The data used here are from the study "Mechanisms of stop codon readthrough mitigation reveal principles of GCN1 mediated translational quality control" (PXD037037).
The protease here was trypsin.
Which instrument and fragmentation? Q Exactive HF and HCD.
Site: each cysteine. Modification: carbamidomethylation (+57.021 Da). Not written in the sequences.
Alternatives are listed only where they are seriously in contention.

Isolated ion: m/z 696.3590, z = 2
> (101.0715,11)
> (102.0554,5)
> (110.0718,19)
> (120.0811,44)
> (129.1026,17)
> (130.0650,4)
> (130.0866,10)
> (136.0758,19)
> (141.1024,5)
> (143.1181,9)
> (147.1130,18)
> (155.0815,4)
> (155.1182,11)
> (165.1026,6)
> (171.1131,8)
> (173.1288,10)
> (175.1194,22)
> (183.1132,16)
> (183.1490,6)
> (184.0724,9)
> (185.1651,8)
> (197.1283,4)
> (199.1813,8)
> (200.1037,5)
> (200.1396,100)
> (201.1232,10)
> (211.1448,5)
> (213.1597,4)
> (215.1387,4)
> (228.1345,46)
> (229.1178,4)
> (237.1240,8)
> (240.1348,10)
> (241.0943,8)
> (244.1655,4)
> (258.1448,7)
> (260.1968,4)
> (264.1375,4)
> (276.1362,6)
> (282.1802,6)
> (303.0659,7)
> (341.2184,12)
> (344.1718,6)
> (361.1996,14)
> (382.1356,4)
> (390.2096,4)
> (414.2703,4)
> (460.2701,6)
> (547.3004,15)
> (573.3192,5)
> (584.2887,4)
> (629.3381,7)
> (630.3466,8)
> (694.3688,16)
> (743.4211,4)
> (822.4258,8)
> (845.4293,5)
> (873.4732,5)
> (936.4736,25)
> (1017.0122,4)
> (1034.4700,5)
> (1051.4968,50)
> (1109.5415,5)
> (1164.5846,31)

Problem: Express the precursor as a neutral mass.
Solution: Mass (neutral) 1390.703 Da, computed as (m/z − 1.00728) × 2.

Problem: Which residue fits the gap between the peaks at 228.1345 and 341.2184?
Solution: The gap is 113.0839, which matches leucine or isoleucine (L/I), residue mass 113.0841.

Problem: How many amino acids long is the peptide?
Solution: 11 amino acid residues.

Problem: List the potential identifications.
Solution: NLIDNQFSVWR [99%]

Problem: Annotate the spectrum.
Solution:
175.1194 y(1)
361.1996 y(2)
460.2701 y(3)
547.3004 y(4)
694.3688 y(5)
822.4258 y(6)
936.4736 y(7)
1051.4968 y(8)
1164.5846 y(9)
228.1345 b(2)
341.2184 b(3)
344.1718 y(2)-NH3
1034.4700 y(8)-NH3
200.1396 a(2)
201.1232 int. ID-CO
229.1178 int. ID
276.1362 int. QF
101.0715 Imm-Q
120.0811 Imm-F